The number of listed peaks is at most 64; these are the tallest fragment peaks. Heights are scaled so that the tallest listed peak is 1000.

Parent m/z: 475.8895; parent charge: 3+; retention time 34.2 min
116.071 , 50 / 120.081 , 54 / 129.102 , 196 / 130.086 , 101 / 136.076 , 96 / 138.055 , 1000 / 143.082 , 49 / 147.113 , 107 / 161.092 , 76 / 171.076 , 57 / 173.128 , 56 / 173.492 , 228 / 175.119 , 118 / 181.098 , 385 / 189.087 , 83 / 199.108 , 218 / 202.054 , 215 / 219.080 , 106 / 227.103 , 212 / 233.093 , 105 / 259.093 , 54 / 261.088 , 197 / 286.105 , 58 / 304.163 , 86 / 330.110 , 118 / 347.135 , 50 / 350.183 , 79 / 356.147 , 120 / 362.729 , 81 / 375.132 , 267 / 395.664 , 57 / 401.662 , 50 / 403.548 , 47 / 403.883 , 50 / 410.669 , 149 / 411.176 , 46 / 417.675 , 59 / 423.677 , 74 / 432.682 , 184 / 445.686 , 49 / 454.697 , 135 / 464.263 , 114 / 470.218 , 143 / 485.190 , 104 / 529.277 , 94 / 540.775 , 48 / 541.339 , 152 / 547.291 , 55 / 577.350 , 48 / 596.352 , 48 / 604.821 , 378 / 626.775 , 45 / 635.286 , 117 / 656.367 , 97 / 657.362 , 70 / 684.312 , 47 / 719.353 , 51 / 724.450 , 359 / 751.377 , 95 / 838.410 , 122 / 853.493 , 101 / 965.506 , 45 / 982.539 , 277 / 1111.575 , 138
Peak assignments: 120.081 imm. F; 175.119 y1; 304.163 y2; 410.669 b7-NH3++; 470.218 parent-NH3+++; 529.277 b5; 626.775 y10-NH3++; 635.286 y10++; 719.353 y5-NH3
Leading candidate: RAETAC[+58.0055]FREER
Reliability: 0.90
PTMs: carboxymethylation on C6 | Theoretical neutral mass: 1424.6467 Da | Mass error: +0.0 ppm | Matched intensity: 10% | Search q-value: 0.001 | Measured neutral mass: 1424.647 Da
Likely co-fragmented peptide: AM[+15.9949]PEEEPVRGPAK, 3+, precursor 476.24. Ions: 147.113 y1; 219.080 b2; 724.450 y7; 853.493 y8; 982.539 y9; 1111.575 y10

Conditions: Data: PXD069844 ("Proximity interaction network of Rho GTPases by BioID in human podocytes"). The sample comes from Homo sapiens. Sample details: material: immortalized podocytes, streptavidin pulldown; treatment: BioID bait Cdc42; genotype: wild type. Digestion: trypsin. Data acquired on Orbitrap Fusion.